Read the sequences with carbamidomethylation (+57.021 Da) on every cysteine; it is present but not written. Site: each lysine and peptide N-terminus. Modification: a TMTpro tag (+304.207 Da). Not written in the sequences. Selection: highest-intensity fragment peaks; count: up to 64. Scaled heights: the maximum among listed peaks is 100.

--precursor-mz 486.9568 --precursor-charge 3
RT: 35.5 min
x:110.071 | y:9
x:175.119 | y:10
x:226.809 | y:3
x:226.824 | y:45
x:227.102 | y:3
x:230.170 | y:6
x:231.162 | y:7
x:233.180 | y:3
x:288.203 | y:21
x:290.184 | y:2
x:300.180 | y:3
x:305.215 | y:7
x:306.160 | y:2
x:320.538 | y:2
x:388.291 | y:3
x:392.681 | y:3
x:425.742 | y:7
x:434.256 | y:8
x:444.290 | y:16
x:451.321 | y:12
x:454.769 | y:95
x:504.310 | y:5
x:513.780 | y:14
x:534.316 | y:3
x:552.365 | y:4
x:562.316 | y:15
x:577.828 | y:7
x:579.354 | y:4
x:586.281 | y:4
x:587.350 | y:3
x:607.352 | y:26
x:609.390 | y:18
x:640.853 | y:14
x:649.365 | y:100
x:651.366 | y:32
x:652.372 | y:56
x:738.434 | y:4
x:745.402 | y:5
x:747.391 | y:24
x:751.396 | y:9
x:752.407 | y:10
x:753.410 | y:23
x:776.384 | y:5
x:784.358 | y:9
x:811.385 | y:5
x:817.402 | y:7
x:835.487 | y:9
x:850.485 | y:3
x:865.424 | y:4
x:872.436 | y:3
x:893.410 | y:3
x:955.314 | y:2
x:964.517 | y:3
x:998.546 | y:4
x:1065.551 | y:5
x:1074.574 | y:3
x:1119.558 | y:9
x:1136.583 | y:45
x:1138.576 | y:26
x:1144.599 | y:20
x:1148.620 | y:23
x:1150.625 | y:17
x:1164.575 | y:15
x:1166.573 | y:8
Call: RYPEGTK, very likely, 90%
Elemental formula: C53[13C]14H109N13[15N]4O18; Calculated mass: 1457.8488 Da; Intensity explained: 11%; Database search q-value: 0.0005; Precursor neutral mass: 1457.849 Da
Ion assignments: b2-NH3 607.352; y3 609.390; y1 451.321; y5 835.487; whole tag 305.215; b1^2 231.162; b4^2 425.742; y4 738.434; y2 552.365; y6 998.546; b4 850.485

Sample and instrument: Peptides were produced with trypsin as the protease. Run on Orbitrap Fusion Lumos.